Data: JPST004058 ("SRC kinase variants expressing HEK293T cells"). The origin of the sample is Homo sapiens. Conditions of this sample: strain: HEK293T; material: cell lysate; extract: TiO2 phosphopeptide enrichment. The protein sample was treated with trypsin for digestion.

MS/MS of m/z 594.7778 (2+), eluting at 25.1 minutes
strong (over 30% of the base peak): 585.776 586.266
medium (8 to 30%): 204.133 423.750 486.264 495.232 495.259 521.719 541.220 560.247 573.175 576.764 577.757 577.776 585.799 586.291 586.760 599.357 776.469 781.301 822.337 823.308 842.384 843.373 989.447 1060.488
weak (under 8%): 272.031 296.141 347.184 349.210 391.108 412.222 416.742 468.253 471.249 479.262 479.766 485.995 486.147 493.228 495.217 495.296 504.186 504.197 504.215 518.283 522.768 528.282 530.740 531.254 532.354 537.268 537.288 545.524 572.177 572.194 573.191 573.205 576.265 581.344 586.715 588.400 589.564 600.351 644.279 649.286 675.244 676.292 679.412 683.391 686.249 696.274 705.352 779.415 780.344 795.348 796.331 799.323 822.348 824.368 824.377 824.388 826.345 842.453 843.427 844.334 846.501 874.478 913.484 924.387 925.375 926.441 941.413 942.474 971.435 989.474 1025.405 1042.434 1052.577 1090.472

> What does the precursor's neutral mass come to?
The calculation (m/z − 1.00728) × 2 returns 1187.541 Da.

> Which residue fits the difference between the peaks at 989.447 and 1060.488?
Peak-to-peak difference 71.041; matches alanine (A), residue mass 71.037.

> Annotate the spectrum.
349.21 y3 +TTK, 486.26 y4 +H, 599.36 y5 +L, 842.38 y6 +Y(+79.97), 989.45 y7 +F, 495.23 y7^2, 1060.49 y8 +A, 530.74 y8^2, 1042.43 b8, 521.72 b8^2, 468.25 y4-18, 581.34 y5-18, 824.37 y6-18, 971.44 y7-18, 572.19 b4-18, 573.18 b4-17, 686.25 b5-17, 822.34 b6-18, 823.31 b6-17, 1025.41 b8-17, 585.78 precursor-18^2, 586.27 precursor-17^2, 504.19 int(FY(+79.97)L)

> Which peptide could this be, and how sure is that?
- QAFY(+79.97)LHTTK: 99%

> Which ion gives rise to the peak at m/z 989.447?
At m/z 989.447 the ion is y7, which denotes the last 7 residues (FYLHTTK), charge 1+.

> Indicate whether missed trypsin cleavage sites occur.
Zero missed sites.

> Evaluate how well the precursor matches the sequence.
The expected m/z is 594.7761, making the error +2.9 ppm.